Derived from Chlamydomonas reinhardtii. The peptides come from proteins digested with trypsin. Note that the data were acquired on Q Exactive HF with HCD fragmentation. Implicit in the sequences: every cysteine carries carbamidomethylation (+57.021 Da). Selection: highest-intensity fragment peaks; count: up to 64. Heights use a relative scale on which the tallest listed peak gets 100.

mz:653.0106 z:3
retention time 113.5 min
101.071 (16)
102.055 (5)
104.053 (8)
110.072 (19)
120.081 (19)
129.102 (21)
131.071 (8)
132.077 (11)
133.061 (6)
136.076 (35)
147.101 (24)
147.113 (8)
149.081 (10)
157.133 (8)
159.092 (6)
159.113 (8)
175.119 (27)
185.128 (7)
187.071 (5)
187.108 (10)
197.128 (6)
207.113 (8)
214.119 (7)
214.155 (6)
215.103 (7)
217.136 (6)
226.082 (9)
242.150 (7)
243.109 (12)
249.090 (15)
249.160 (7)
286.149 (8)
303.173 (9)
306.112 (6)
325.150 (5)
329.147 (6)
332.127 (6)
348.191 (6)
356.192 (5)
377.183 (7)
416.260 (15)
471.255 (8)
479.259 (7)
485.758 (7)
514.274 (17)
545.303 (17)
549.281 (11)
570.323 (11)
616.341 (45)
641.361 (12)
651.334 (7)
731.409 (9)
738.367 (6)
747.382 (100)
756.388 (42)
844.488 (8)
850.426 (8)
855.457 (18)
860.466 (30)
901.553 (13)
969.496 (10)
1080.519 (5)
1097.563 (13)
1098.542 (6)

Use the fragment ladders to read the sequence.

Given a precursor m/z of 653.0106 and a charge of 3+, the neutral mass equals 1956.010 Da.

y ions: C-terminus first, starting mass water plus a proton (19.018):
y1 175.119: +156.101 = R
y2 303.173: +128.054 = Q
y3 416.260: +113.087 = L/I
y4 545.303: +129.043 = E
y5 616.341: +71.038 = A
y6 747.382: +131.041 = M
y7 860.466: +113.084 = L/I
Remaining mass between the last y ion and MH+: 1096.55 = unidentified residues

Series: b; read from: N-terminus; start: a proton (1.007):
b? 471.255: +470.248 = unidentified residues
b? 570.323: +99.068 = V
b? 641.361: +71.038 = A
b? 756.388: +115.027 = D
b? 855.457: +99.069 = V
b? 969.496: +114.039 = N
b? 1097.563: +128.067 = Q

These singly charged ions give only part of the sequence: [gap 470.248]VADVNQLMAELQR. I and L are not distinguished.

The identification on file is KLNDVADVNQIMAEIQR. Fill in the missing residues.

KLND accounts for the 470.248 gap (calc. 470.249).
Total: 1956.010 Da calculated, 1956.010 Da from the precursor.

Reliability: almost certain, 99%
Labelled peaks: 747.382 [y6], 616.341 [y5], 756.388 [b7], 860.466 [y7], 175.119 [y1], 855.457 [b8], 545.303 [y4], 101.071 [imm(Q)], 416.260 [y3], 1097.563 [b10], 243.109 [internal NQ], 641.361 [b6], 570.323 [b5], 549.281 [b10(2+)], 187.108 [internal DV-CO], 969.496 [b9], 303.173 [y2], 104.053 [imm(M)], 471.255 [b4], 286.149 [y2-NH3], 214.119 [internal VN], 242.150 [internal QI], 215.103 [internal DV], 485.758 [y8-H2O(2+)], 332.127 [internal MAE], 214.155 [internal QI-CO], 329.147 [internal NDV], 187.071 [internal AD], 356.192 [internal NQI], 102.055 [imm(E)], 1080.519 [b10-NH3]